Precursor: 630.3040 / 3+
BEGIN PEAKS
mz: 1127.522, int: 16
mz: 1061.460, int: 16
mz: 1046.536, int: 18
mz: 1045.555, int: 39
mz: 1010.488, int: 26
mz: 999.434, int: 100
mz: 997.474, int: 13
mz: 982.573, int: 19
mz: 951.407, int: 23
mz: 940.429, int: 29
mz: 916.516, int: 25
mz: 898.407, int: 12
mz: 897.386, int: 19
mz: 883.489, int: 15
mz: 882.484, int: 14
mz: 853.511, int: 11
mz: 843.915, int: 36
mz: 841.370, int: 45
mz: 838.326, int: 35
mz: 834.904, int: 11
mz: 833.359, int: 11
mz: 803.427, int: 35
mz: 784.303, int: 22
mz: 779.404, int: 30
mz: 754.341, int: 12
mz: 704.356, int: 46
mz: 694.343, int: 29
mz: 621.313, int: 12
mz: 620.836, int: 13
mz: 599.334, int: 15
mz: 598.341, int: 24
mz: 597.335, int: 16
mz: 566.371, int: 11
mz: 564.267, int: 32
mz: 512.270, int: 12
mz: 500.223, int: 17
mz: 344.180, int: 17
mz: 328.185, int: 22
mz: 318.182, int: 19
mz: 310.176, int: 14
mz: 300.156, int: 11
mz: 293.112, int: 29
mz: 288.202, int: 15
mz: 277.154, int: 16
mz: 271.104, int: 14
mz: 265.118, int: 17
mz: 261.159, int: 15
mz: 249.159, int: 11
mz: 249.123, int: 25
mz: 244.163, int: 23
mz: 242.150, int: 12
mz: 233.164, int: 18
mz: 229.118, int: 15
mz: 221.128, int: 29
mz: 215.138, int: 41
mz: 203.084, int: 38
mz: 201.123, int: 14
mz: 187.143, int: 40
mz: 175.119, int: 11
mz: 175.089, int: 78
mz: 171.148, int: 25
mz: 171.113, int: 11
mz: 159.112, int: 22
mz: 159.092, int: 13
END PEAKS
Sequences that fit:
  AMEGIFIKPGADLSTSHD (prob. 70%)
  other (prob. 30%)
Labelled peaks: a2 175.089, b2 203.084, y2 271.104, int EGI 300.156, int GIF 318.182, y10^2 500.223, y11^2 564.267, y13^2 694.343, y15^2 779.404, y16-H2O^2 834.904, y16^2 843.915, y10 999.434, y11 1127.522

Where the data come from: In terms of species, the sample is from Cricetulus griseus. Peptides were generated by digestion with trypsin. The spectra come from Orbitrap Eclipse, and fragmentation was by HCD.